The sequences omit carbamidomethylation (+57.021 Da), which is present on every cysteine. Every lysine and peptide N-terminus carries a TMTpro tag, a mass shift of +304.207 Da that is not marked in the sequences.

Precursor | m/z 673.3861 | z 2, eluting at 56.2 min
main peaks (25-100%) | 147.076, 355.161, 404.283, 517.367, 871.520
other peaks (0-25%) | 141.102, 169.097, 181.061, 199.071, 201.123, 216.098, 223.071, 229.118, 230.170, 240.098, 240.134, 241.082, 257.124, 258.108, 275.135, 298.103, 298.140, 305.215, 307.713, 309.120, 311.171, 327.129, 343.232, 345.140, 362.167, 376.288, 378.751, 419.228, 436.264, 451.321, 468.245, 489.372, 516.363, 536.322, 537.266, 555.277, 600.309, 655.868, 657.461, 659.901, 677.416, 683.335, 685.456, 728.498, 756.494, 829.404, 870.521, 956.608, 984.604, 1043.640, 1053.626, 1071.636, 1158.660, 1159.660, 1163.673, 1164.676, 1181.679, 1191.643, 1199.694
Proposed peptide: VIPAADLSQQ
Chance of being right: 99%
Calculated monoisotopic mass: 1344.7574 Da; Explained intensity: 81%; Source protein: Glycogen phosphorylase, brain form (Pygb, Q8CI94); Protein positions: 657-666; Taxon: Mus musculus; Residues whose order the peaks leave open: P3-A4
Assigned peaks: b2 = 517.37 | b6 = 871.52 | b1 = 404.28 | int(PAAD) = 355.16 | y1 = 147.08 | b4 = 685.46 | y2-NH3 = 258.11 | b7 = 984.60 | y2-H2O = 257.12 | b5 = 756.49 | int(SQ) = 216.10 | b8 = 1071.64 | y3-NH3 = 345.14 | b8-H2O = 1053.63 | y2 = 275.14 | int(LS) = 201.12 | a1 = 376.29 | y3 = 362.17 | int(PAADL) = 468.25 | int(PAA) = 240.13 | b9 = 1199.69 | b9-H2O = 1181.68 | a2 = 489.37 | tag ion = 305.22 | y8 = 829.40 | a4 = 657.46 | int(DL) = 229.12 | a8 = 1043.64 | int(PA) = 169.10 | a7 = 956.61 | int(PAADLS) = 555.28 | int(PA-CO) = 141.10 | a5 = 728.50

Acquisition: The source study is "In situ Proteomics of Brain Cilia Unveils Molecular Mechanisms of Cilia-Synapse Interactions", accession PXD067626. The specimen is from Mus musculus. The proteins had been digested by trypsin. Fragmentation: HCD.